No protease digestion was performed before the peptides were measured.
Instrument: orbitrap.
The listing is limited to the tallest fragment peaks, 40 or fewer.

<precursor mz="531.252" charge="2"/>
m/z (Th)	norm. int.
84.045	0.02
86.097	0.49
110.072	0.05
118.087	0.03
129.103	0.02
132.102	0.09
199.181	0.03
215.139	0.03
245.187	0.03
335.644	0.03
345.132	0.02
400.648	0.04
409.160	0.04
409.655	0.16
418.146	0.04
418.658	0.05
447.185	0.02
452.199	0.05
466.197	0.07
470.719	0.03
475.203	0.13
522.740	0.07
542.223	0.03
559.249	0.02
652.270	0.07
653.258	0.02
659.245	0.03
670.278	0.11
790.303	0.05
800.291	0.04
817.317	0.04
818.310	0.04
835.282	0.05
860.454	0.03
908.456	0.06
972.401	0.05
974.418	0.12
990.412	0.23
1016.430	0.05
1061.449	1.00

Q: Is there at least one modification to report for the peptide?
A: Yes, it bears oxidation on M7.

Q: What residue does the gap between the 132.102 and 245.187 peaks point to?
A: A residue mass of 113.084, that of leucine or isoleucine (L/I), matches the observed gap of 113.085.

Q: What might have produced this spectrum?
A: DPNNTQM[+15.9949]IL [near certain, 99%]

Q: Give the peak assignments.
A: immonium Q-NH3 = 84.045, immonium L/I = 86.097, y1 = 132.102, y2 = 245.187, p-NH3^2+ = 522.740, b5 = 542.223, b6-H2O = 652.270, b6-NH3 = 653.258, b6 = 670.278, b7-NH3 = 800.291, b7 = 817.317

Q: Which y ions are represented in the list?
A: y1 and y2.

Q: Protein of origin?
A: Ral GTPase-activating protein subunit beta (RALGAPB, Q86X10), residues 675 to 683.

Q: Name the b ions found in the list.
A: b5, b6 and b7.

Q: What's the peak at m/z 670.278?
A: m/z 670.278 is b6: the first 6 residues (DPNNTQ), charge 1+.